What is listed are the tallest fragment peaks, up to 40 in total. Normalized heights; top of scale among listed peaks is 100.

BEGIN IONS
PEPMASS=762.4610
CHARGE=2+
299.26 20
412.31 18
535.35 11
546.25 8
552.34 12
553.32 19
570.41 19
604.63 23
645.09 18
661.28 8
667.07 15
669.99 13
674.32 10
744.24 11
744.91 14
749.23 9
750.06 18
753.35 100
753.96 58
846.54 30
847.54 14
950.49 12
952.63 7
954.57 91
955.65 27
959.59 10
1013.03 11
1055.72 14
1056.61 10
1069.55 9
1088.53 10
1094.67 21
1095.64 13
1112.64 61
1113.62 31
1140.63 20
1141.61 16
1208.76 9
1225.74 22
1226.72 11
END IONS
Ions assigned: 753.35 [prec-H2O++], 954.57 [y9], 1112.64 [y11], 1113.62 [y11 iso1], 955.65 [y9 iso1], 1225.74 [y12], 1094.67 [b11], 299.26 [b3 or y3-H2O], 553.32 [b6-NH3], 570.41 [b6], 412.31 [b4], 1055.72 [y10], 1095.64 [b11 iso1], 669.99 [y13++], 552.34 [b6-H2O], 1226.72 [y12 iso1], 1056.61 [y10 iso1], 1208.76 [y12-NH3], 952.63 [a10]
Candidate peptides: {"ANIIGTPVLTNLLGK": "very strong, 99%"}
Elemental formula: C69H122N18O20
Calculated mass: 1522.9083 Da
Intensity explained: 61%
Bonds covered: 6 of 14
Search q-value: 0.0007

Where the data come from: The study's record names Bathymodiolus thermophilus and Bathymodiolus azoricus. Recorded for this sample: material: gill tissue. Digest: trypsin. Low-resolution MS/MS; allow 0.5 m/z on fragment masses.